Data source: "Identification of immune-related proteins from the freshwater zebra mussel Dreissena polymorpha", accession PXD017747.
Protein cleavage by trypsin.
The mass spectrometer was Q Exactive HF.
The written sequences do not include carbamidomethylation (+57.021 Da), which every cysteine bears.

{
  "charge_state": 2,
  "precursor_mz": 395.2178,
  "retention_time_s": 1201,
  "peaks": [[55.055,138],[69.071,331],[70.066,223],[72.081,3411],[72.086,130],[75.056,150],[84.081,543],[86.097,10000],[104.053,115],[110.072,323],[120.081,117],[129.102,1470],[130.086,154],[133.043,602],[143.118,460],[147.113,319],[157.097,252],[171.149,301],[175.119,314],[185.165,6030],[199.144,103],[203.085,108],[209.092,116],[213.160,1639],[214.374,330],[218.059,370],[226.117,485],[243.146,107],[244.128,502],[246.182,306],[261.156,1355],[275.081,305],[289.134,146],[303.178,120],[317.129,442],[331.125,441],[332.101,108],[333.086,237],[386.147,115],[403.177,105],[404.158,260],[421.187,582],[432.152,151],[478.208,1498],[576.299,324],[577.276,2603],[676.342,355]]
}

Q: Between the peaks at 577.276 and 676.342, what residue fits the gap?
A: The gap equals 99.066 and corresponds to valine (V), which has a residue mass of 99.068.

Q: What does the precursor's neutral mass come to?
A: 788.421 Da, obtained as 2 × (m/z − 1.00728).

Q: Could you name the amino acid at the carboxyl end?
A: Lysine, K.

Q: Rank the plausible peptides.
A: IVVGCNK
Chance of being right: 99%
Alternative assignments: none found

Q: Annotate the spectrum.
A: {"86.097": "immonium L/I", "185.165": "a2", "72.081": "immonium V", "577.276": "y5", "213.160": "b2", "478.208": "y4", "129.102": "y1-H2O", "261.156": "y2", "133.043": "immonium C(cam)", "421.187": "y3", "84.081": "immonium K-NH3", "244.128": "y2-NH3", "317.129": "internal-VGC", "218.059": "internal-GC", "676.342": "y6", "147.113": "y1", "275.081": "internal-CN", "171.149": "internal-VV-CO", "404.158": "y3-NH3", "157.097": "internal-VG", "130.086": "y1-NH3", "332.101": "internal-GCN", "243.146": "y2-H2O", "403.177": "y3-H2O", "199.144": "internal-VV"}

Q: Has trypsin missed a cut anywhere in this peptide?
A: Missed sites: 0.

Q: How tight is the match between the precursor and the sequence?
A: That is an error of -0.5 ppm, since the calculated m/z is 395.2180.

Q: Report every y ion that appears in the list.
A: y1, y2, y3, y4, y5 and y6.

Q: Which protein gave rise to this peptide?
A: Reelin (DPMN_131701, A0A9D4FR46), residues 1953 to 1959 (not unique: other genes encoding it, 1).